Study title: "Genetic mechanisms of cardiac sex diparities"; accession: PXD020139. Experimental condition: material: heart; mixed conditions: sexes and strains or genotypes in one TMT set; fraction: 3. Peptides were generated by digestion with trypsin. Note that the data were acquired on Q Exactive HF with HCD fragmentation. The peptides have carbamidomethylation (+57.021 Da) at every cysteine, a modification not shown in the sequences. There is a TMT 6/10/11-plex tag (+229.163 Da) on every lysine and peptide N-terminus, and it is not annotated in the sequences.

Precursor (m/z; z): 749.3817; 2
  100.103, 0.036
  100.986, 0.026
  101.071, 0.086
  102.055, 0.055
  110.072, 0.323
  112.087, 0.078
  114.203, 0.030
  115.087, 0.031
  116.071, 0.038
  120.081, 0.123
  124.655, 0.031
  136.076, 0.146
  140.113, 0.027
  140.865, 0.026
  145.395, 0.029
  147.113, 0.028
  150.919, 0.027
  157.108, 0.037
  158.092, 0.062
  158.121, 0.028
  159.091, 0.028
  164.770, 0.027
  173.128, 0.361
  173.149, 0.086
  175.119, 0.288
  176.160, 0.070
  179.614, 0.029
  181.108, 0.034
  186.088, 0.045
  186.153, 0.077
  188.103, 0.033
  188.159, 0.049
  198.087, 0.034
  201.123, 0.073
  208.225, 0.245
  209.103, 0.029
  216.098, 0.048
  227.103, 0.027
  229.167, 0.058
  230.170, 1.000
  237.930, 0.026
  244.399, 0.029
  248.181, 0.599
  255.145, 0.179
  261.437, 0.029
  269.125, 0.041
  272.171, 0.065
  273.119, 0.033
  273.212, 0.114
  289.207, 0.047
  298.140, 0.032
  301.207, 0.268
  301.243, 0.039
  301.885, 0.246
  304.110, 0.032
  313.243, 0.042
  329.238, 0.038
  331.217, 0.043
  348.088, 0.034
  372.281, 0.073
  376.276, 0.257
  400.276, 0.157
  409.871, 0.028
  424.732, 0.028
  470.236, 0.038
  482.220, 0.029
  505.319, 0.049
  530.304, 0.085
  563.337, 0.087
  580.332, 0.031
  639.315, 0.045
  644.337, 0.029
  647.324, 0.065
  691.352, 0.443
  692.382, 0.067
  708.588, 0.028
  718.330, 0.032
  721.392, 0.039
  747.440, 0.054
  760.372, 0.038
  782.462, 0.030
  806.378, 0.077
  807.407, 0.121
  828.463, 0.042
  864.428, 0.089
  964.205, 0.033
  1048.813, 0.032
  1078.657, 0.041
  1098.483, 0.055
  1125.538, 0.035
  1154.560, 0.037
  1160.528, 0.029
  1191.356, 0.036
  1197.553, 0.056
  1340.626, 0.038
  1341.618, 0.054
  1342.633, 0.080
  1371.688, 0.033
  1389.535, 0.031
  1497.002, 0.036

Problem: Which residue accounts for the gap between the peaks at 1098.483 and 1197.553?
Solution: A residue mass of 99.068, that of valine (V), matches the observed gap of 99.070.

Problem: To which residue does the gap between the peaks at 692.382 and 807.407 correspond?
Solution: The step is 115.025; asparagine (N) with deamidation has residue mass 115.027 and matches it.

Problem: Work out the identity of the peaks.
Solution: 230.170: whole tag; 691.352: y6; 175.119: y1; 301.207: b1; 255.145: y2-NH3; 400.276: b2; 136.076: immonium Y; 120.081: immonium F; 807.407: b5; 273.212: a1; 864.428: b6; 563.337: b3; 112.087: immonium R-NH3; 806.378: y7; 372.281: a2; 692.382: b4; 272.171: y2; 158.092: y1-NH3; 1197.553: y10; 1098.483: y9; 102.055: immonium E; 470.236: y4-NH3; 157.108: y1-H2O; 1125.538: b8

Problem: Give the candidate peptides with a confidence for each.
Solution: {"AVYEN(deam)GFNTPR": "99%"}

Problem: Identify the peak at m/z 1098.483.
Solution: The ion at m/z 1098.483 is y9, corresponding to the last 9 residues (YENGFNTPR), charge 1+.

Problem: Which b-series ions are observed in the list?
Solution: b1, b2, b3, b4, b5, b6 and b8.

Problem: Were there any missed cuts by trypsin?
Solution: Zero missed sites.